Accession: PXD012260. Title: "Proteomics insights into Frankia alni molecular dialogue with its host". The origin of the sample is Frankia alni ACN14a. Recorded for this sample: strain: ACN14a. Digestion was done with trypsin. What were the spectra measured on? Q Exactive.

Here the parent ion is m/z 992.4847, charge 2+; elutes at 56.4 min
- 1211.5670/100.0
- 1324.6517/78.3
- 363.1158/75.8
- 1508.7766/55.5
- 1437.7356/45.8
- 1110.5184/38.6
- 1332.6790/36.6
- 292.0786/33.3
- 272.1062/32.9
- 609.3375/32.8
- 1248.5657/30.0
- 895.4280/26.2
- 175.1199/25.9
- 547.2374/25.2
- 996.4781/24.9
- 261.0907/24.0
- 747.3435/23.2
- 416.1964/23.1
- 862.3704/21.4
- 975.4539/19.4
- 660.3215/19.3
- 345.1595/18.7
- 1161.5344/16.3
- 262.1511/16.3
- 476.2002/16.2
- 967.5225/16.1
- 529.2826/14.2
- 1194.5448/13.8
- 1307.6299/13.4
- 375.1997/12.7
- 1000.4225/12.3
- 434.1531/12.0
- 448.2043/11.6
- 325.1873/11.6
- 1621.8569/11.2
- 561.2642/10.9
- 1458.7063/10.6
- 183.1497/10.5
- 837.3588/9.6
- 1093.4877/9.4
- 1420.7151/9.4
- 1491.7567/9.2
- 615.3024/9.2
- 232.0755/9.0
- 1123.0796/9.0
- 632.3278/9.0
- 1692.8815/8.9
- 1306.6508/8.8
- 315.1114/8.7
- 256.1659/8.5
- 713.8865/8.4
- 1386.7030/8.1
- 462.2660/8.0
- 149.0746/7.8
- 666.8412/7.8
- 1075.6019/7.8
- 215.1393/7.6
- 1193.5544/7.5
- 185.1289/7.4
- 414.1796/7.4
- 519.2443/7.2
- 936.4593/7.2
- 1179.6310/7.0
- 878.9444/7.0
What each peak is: 175.1199: y1 | 185.1289: AI internal | 215.1393: LT internal | 232.0755: C(cam)A internal | 256.1659: AIA internal | 262.1511: y2 | 292.0786: b2 | 345.1595: C(cam)AI internal | 363.1158: b3 | 416.1964: C(cam)AIA internal | 448.2043: a4 | 462.2660: y4 | 476.2002: b4 | 519.2443: a5 | 547.2374: b5 | 609.3375: y5 | 632.3278: a6 | 660.3215: b6 | 895.4280: y8 | 996.4781: y9 | 1093.4877: y10-NH3 | 1110.5184: y10 | 1193.5544: y11-H2O | 1194.5448: y11-NH3 | 1211.5670: y11 | 1306.6508: y12-H2O | 1307.6299: y12-NH3 | 1324.6517: y12 | 1420.7151: y13-NH3 | 1437.7356: y13 | 1491.7567: y14-NH3 | 1508.7766: y14 | 1621.8569: y15 | 1692.8815: y16
Proposed peptide: MC(cam)AIALLTNTGNDFTVSR - 99%
Molecular formula: C83H138N24O28S2
Calculated monoisotopic mass: 1982.9554 Da
Mass error: -0.3 ppm
Explained intensity: 66%
Bonds covered: 13 of 17
From protein: Tellurium resistance protein terA (Partial) (terA, Q0RDE9)
Residues: 183-200
Measured neutral mass: 1982.955 Da